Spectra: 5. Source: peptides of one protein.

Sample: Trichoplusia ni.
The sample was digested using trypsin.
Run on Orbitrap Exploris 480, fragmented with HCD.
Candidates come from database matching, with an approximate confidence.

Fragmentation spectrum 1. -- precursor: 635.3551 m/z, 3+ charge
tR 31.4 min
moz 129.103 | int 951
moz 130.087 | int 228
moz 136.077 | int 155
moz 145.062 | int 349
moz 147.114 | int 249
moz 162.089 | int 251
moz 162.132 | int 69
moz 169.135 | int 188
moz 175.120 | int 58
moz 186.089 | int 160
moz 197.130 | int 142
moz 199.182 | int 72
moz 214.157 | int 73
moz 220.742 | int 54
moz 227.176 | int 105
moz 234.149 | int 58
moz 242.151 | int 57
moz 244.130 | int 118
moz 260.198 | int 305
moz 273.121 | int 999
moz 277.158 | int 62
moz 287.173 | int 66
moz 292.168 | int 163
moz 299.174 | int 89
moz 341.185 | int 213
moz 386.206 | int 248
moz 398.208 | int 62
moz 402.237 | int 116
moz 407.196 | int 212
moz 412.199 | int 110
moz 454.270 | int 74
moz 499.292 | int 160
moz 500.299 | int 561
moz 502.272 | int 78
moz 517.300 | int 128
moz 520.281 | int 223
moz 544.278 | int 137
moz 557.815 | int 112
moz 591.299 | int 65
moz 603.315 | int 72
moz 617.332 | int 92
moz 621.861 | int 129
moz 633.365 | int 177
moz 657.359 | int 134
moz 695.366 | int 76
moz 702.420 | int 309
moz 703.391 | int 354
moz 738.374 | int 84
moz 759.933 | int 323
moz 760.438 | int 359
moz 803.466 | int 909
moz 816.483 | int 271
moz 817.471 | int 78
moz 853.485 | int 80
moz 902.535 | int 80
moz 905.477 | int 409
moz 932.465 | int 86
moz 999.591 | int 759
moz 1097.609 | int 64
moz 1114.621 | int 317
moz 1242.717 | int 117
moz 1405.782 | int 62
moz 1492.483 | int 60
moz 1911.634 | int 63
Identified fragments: y1 147.11, y2 260.20, y4 517.30, y6 702.42, y7 803.47, y7 2+ 402.24, y8 902.54, y9 999.59, y9 2+ 500.30, y10 1114.62, y10 2+ 557.82, y11 1242.72, y11 2+ 621.86, y12 1405.78, y12 2+ 703.39, y13 2+ 759.93, y14 2+ 816.48, b2 145.06, b3 273.12, b4 386.21, b5 499.29, b8 905.48, y1-H2O 129.10, y1-NH3 130.09, internal-PV-CO 169.14, internal-GQ 186.09, internal-PV 197.13, internal-IL-CO 199.18, internal-QI-CO 214.16, internal-IL 227.18, internal-QI 242.15, internal-KD 244.13, internal-LY 277.16, internal-TGK 287.17, internal-YK 292.17, internal-GQI 299.17, internal-KDP 341.19, internal-YKD 407.20, internal-LYKD 520.28, Y immonium 136.08, y13 2+ 13C 760.44
Sequence: SGQILYKDPVTGKQELK 0.99

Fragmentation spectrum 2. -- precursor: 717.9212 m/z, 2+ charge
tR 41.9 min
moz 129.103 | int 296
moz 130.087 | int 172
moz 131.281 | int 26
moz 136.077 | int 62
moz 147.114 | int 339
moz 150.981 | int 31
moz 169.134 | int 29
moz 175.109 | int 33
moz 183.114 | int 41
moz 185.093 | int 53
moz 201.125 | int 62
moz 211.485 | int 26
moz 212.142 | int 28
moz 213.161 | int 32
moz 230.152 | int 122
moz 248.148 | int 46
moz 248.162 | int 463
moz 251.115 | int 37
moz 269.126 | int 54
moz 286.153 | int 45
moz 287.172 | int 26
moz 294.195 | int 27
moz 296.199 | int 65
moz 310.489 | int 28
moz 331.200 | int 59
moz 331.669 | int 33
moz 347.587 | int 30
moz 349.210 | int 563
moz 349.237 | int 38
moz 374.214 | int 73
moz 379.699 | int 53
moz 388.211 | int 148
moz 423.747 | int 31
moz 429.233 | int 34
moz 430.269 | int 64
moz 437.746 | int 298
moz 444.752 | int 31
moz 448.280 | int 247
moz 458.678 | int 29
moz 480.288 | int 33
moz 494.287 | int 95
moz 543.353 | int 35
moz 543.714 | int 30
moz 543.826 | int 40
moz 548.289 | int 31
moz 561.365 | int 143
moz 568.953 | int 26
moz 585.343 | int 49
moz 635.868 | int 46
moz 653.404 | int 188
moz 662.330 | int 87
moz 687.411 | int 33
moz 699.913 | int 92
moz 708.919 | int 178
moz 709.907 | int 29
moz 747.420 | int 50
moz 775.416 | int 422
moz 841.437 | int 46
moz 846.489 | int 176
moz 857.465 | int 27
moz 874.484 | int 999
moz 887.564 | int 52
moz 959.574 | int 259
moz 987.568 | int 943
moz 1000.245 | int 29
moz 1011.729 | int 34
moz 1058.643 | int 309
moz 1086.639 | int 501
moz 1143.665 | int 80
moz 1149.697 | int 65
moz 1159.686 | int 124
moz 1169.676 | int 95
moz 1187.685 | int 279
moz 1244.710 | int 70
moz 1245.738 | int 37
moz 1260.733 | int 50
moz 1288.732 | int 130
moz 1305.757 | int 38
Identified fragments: y1 147.11, y2 248.16, y3 349.21, y4 448.28, y5 561.37, y8 887.56, y10 1149.70, y11 2+ 653.40, b2 286.15, b4 548.29, b5 662.33, b6 775.42, b6 2+ 388.21, b7 874.48, b7 2+ 437.75, b8 987.57, b8 2+ 494.29, b9 1086.64, b9 2+ 543.83, b10 1187.69, b11 1288.73, y1-H2O 129.10, y1-NH3 130.09, y2-H2O 230.15, y3-H2O 331.20, y4-H2O 430.27, y5-H2O 543.35, b2-NH3 269.13, b6-NH3 2+ 379.70, b7-NH3 857.47, b7-NH3 2+ 429.23, b10-H2O 1169.68, b10-H2O 2+ 585.34, b11-H2O 2+ 635.87, a6 747.42, a7 846.49, a8 959.57, a9 1058.64, a10 1159.69, a11 1260.73, precursor-H2O 2+ 708.92, internal-VT-H2O 183.11, internal-VT 201.13, internal-LV 213.16, Y immonium 136.08
Sequence: ERYVNLVIVTTK 0.99

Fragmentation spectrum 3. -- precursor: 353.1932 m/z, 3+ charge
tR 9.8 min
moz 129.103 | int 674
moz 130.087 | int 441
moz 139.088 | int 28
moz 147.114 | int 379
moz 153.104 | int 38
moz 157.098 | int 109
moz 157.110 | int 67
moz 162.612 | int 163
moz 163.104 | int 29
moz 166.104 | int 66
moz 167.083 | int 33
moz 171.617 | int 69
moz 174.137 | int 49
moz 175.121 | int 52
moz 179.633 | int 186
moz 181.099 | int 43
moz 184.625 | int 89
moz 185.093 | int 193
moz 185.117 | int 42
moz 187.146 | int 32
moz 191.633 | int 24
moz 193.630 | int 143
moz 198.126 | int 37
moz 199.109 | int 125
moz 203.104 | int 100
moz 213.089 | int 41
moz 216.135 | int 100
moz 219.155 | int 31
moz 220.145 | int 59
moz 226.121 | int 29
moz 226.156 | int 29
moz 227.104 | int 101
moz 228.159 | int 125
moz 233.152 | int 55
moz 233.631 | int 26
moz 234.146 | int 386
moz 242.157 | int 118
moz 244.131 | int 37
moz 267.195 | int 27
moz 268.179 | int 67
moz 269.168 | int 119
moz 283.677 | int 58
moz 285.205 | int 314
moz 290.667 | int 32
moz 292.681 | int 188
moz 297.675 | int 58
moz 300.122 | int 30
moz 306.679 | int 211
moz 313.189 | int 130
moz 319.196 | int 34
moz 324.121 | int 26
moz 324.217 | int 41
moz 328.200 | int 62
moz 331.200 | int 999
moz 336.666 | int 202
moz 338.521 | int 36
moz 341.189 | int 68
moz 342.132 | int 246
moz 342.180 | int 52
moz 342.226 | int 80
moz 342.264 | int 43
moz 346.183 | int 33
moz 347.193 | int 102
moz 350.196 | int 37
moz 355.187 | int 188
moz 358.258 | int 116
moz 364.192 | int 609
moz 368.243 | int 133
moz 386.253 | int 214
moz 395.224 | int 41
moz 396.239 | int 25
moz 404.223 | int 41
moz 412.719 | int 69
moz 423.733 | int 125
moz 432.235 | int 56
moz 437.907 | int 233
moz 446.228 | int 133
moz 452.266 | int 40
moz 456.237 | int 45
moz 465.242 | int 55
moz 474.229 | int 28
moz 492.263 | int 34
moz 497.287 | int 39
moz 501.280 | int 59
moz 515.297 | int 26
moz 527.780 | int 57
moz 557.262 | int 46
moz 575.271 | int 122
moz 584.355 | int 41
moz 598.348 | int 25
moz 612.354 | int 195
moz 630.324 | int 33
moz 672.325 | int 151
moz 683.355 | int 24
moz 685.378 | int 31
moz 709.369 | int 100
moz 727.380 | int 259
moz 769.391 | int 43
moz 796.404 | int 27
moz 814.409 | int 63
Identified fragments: y1 147.11, y2 234.15, y3 331.20, y3 2+ 166.10, y4 446.23, y5 575.27, y6 672.33, y6 2+ 336.67, b2 285.21, b3 386.25, b3 2+ 193.63, b4 2+ 242.16, b5 612.35, b5 2+ 306.68, b6 727.38, b6 2+ 364.19, b7 2+ 412.72, b8 2+ 456.24, y1-H2O 129.10, y1-NH3 130.09, y2-H2O 216.14, y3-H2O 313.19, y3-H2O 2+ 157.10, y5-H2O 557.26, b2-H2O 267.20, b2-NH3 268.18, b3-H2O 368.24, b3-H2O 2+ 184.63, b3-NH3 2+ 185.12, b4-H2O 2+ 233.15, b5-H2O 2+ 297.68, b6-H2O 709.37, b6-H2O 2+ 355.19, a3 358.26, a5 584.36, precursor-H2O 3+ 347.19, internal-PS-H2O 167.08, internal-TP-H2O 181.10, internal-PS 185.09, internal-TP 199.11, internal-DP 213.09, internal-PE 227.10, internal-DPS 300.12, internal-PED-H2O 324.12, internal-PED 342.13
Sequence: RKTPEDPSK 0.99

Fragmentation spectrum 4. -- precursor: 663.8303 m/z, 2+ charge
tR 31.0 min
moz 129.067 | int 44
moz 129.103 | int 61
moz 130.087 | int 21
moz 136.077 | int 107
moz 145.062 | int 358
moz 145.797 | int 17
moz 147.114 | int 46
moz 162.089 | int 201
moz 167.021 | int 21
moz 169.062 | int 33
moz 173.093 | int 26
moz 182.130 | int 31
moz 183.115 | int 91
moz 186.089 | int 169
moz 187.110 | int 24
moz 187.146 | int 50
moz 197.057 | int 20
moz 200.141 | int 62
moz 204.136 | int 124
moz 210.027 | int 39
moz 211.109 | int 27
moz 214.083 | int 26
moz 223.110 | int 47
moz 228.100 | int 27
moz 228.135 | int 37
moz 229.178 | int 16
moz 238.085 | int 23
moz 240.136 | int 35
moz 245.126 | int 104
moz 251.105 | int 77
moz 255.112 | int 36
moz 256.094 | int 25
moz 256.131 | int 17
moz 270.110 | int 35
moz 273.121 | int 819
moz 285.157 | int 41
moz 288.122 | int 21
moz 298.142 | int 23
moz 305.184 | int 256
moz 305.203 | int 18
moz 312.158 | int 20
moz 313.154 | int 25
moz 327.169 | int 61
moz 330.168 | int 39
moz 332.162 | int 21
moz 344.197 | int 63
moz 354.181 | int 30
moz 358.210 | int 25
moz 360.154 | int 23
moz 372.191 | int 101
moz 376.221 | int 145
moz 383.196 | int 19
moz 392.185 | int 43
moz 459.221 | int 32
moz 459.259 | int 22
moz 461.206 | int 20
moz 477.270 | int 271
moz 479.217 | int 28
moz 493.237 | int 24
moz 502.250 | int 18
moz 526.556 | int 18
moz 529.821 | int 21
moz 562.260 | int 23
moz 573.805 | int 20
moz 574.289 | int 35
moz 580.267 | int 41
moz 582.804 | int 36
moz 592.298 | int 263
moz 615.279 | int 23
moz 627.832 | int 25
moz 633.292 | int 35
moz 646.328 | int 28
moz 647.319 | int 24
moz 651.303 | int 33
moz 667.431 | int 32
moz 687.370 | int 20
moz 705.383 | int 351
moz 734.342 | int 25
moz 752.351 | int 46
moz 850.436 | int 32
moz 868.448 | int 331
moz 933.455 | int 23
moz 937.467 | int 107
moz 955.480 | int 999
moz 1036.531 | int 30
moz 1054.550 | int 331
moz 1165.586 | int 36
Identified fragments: y1 147.11, y2 204.14, y3 305.18, y4 376.22, y5 477.27, y6 592.30, y7 705.38, y8 868.45, y9 955.48, y10 1054.55, b2 145.06, b3 273.12, b4 372.19, b5 459.22, y1-H2O 129.10, y1-NH3 130.09, y2-NH3 187.11, y4-H2O 358.21, y5-H2O 459.26, y6-H2O 574.29, y7-H2O 687.37, y8-H2O 850.44, y9-H2O 937.47, y10-H2O 1036.53, y11-NH3 1165.59, y11-H2O 2+ 582.80, b3-H2O 255.11, b3-NH3 256.09, b4-H2O 354.18, a3 245.13, a4 344.20, internal-TA 173.09, internal-GQ 186.09, internal-QV-CO 200.14, internal-SY-CO 223.11, internal-QV 228.14, internal-SY 251.11, internal-DTA-H2O 270.11, internal-GQV 285.16, internal-DTA 288.12, internal-LDT-H2O 312.16, internal-LDT 330.17, internal-YLD 392.19, internal-SYLD 479.22, Y immonium 136.08
Sequence: SGQVSYLDTATGK 0.99

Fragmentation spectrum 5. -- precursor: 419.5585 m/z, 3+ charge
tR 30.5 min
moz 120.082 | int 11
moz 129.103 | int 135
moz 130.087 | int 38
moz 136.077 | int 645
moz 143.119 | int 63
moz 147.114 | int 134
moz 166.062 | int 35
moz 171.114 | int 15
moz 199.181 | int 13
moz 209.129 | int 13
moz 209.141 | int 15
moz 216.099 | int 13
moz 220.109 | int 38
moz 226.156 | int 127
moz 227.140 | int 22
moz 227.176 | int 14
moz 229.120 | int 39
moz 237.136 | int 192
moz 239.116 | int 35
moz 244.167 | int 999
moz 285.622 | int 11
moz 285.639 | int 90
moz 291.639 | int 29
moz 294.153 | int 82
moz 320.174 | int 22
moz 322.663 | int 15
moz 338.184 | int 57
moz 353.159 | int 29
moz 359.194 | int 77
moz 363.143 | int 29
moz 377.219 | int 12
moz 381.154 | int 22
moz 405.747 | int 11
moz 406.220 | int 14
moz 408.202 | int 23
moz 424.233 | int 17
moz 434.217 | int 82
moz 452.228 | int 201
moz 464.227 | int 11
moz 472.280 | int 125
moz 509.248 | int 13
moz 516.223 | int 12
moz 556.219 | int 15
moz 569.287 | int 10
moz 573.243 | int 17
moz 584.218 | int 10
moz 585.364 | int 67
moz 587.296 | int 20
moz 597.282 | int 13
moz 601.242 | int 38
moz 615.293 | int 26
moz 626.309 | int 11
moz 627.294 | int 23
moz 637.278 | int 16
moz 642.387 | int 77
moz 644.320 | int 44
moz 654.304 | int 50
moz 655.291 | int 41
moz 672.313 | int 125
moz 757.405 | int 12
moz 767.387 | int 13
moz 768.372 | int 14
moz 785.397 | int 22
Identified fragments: y1 147.11, y2 244.17, y3 359.19, y4 472.28, y5 585.36, y6 642.39, b2 237.14, b3 338.18, b4 452.23, b5 615.29, b6 672.31, b7 785.40, y1-H2O 129.10, y1-NH3 130.09, y2-H2O 226.16, y2-NH3 227.14, b3-H2O 320.17, b4-H2O 434.22, b5-H2O 597.28, b6-H2O 654.30, b6-NH3 655.29, b7-H2O 767.39, b7-NH3 768.37, a2 209.14, a4 424.23, a5 587.30, a6 644.32, a7 757.41, internal-GI-CO 143.12, internal-GI 171.11, internal-II-CO 199.18, internal-TN 216.10, internal-II 227.18, internal-ID 229.12, internal-HT 239.12, internal-HTN 353.16, internal-HTNY 516.22, Y immonium 136.08
Sequence: VHTNYGIIDPK 0.99

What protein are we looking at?
Protein 4.1 homolog isoform X1 (LOC113494423, A0A7E5VJS5).